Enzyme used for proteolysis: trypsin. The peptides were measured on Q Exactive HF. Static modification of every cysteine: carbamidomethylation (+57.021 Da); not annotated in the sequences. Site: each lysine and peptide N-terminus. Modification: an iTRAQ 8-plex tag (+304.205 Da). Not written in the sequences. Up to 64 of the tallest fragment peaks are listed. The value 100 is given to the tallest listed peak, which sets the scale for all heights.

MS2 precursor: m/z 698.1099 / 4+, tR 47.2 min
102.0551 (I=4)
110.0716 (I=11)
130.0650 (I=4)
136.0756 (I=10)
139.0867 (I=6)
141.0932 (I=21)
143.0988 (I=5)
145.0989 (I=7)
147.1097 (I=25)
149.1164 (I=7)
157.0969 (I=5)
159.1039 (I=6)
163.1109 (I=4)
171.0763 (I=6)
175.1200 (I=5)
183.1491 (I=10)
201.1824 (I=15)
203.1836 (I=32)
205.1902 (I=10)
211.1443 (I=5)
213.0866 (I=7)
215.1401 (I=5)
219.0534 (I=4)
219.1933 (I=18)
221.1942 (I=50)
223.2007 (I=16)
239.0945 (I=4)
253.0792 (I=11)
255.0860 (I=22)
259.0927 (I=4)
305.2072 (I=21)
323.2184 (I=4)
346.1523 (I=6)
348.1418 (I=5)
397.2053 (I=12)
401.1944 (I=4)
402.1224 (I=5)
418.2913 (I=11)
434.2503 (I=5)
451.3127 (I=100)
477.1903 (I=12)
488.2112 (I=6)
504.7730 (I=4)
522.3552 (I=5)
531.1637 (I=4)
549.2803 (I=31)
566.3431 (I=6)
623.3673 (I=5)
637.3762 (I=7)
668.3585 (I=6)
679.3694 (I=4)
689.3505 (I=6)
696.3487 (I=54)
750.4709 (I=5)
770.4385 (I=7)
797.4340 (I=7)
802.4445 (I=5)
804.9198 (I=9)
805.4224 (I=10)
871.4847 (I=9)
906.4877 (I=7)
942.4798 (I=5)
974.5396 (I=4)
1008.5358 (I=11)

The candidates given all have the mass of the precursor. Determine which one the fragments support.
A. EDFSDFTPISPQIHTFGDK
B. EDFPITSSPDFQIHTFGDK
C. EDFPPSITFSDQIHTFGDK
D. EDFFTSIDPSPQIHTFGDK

The answer is B, EDFPITSSPDFQIHTFGDK. The counts of b and y ions that match are 10 for A, 13 for B, 10 for C and 10 for D.

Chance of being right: 0.99
Peaks accounted for:
451.3127 y1
566.3431 y2
623.3673 y3
770.4385 y4
871.4847 y5
1008.5358 y6
504.7730 y6^2+
804.9198 y11^2+
942.4798 y14^2+
434.2503 b1
549.2803 b2
696.3487 b3
906.4877 b5
668.3585 a3
488.2112 PDFQ internal
102.0551 E immonium
110.0716 H immonium
805.4224 y11^2+ isotope